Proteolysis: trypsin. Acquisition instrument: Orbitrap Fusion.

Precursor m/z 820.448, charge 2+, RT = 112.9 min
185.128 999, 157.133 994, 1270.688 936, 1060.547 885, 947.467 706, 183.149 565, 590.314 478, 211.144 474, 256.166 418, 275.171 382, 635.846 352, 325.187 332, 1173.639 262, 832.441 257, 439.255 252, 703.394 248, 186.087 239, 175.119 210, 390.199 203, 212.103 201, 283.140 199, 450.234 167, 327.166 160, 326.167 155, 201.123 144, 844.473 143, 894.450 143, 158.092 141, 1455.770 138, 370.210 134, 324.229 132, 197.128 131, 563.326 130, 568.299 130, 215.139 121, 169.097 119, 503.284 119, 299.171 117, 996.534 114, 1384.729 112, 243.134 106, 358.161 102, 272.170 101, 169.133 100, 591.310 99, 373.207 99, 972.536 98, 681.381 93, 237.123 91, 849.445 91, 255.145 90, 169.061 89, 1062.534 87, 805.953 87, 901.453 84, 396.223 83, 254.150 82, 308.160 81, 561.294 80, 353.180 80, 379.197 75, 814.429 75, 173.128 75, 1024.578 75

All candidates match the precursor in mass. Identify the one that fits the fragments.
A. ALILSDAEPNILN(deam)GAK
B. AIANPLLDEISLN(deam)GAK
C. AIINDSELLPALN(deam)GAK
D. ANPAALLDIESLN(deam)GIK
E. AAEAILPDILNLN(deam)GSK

AIANPLLDEISLN(deam)GAK, choice B. Matched b and y ions stand at 5 for A, 16 for B, 5 for C, 2 for D and 0 for E.

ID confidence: 0.99
Interpreted peaks:
- a2, 157.133
- internal AN-28, 158.092
- internal PL-28, 183.149
- b2, 185.128
- internal AN, 186.087
- y2-17, 201.123
- internal PL, 211.144
- internal NP, 212.103
- internal EI-28, 215.139
- internal EI, 243.134
- b3, 256.166
- y3, 275.171
- internal ANP, 283.140
- internal IAN, 299.171
- internal PLL, 324.229
- internal NPL, 325.187
- b4-17, 353.180
- internal LDE, 358.161
- b4, 370.210
- y4, 390.199
- internal IANP, 396.223
- internal PLLD, 439.255
- b5-17, 450.234
- y5, 503.284
- internal PLLDE, 568.299
- y6, 590.314
- y12^2+, 635.846
- internal PLLDEI, 681.381
- y7, 703.394
- y8-18, 814.429
- y8, 832.441
- y9, 947.467
- y10, 1060.547
- y11, 1173.639
- y12, 1270.688
- y13, 1384.729
- y14, 1455.770